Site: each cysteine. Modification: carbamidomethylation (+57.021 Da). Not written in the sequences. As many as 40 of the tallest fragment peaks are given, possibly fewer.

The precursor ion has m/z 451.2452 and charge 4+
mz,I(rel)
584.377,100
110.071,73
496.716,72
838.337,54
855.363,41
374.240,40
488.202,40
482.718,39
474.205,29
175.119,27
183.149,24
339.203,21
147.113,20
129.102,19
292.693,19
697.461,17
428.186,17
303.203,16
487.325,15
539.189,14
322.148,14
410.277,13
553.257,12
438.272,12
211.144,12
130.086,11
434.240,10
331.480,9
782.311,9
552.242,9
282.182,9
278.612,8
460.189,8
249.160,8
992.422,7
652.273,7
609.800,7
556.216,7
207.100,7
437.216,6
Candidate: no peptide assigned

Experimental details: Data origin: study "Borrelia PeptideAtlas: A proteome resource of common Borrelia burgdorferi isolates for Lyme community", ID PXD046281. This sample is of Borreliella burgdorferi origin. Sample conditions: run type: fraction series; strain: B31-5A4; extract: total proteome, high pH reversed-phase fractionation; fraction: fraction 8.